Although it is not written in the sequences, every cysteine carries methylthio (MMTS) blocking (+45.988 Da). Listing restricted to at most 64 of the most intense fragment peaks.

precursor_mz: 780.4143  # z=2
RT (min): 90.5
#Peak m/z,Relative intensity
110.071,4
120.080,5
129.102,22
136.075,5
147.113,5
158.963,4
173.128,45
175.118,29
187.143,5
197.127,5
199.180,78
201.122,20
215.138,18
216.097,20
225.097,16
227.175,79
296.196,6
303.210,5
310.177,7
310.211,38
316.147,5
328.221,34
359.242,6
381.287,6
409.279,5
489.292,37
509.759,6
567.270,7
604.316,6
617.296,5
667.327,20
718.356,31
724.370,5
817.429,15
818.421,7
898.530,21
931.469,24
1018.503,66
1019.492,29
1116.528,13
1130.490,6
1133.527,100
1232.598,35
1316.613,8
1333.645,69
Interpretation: ILTVDSNVNDWKR
ID confidence: confident
Other possibilities: -
Modified residues: none
Chemical formula: C68H110N20O22
Monoisotopic mass: 1558.8104 Da
Precursor mass error: +2.4 ppm
Share of listed intensity explained: 80%
Bond coverage: 11 of 12
From protein: [NU+] prion formation protein 1 (NEW1, Q08972)
Marked peaks: 1133.527 -> y9, 227.175 -> b2, 199.180 -> a2, 1333.645 -> y11, 1018.503 -> y8, 173.128 -> int. TV-CO, 310.211 -> b3-H2O, 489.292 -> y3, 1232.598 -> y10, 328.221 -> b3, 718.356 -> y5, 175.118 -> y1, 931.469 -> y7, 201.122 -> int. TV, 667.327 -> y11++, 215.138 -> int. LT, 817.429 -> y6, 1316.613 -> y11-NH3, 567.270 -> y9++, 509.759 -> y8++, 604.316 -> y4, 409.279 -> b4-H2O, 197.127 -> int. LT-H2O, 303.210 -> y2, 316.147 -> int. TVD, 187.143 -> int. LT-CO

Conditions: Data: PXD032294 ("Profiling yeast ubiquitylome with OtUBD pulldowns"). The sample analysed here came from Saccharomyces cerevisiae. Sample conditions: material: whole cell lysate, affinity pulldown eluate; medium: YPD; time: mid-exponential phase. The sample was digested using trypsin. Measured on Q Exactive.